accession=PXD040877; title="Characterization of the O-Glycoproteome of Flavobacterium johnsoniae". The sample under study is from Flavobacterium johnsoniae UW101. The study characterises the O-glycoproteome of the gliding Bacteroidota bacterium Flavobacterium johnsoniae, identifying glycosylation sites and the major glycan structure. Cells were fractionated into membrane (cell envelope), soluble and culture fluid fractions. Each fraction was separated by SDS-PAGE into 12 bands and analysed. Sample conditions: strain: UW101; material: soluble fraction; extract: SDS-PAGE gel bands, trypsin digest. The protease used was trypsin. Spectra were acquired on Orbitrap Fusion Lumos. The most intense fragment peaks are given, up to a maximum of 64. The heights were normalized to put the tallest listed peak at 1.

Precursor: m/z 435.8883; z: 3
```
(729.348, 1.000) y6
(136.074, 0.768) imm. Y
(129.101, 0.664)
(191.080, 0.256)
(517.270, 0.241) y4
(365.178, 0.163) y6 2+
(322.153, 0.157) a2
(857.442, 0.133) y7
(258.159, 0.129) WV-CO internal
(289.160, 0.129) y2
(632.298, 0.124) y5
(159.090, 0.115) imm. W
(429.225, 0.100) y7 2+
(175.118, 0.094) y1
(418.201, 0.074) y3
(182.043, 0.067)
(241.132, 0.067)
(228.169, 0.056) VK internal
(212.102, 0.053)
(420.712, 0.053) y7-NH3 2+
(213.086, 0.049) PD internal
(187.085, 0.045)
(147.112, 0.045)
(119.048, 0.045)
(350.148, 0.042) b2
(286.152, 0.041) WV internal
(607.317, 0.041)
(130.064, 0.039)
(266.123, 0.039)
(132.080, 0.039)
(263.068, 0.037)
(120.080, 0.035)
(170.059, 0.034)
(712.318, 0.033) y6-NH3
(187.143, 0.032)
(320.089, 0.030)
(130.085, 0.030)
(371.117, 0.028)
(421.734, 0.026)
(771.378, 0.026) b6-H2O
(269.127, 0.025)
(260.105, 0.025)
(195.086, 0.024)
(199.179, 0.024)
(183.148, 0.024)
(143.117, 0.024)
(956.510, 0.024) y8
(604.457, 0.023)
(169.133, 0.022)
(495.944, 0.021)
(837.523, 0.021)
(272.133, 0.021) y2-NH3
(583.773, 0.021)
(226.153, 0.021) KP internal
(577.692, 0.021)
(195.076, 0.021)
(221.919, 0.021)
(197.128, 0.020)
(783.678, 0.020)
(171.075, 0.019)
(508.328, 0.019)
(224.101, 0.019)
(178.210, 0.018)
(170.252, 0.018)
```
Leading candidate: YWVKPDVENR
Confidence: 0.99
Mods: none | Chemical formula: C60H88N16O17 | Error: -6.3 ppm | Matched intensity: 63% | Bonds covered: 8 of 9 | Source protein: FAD-dependent pyridine nucleotide-disulphide oxidoreductase (Fjoh_2792, A5FG61) | Location: 199-208 | Protein's organism: Flavobacterium johnsoniae | Neutral mass: 1304.643 Da | Residues whose order the peaks leave open: Y1-W2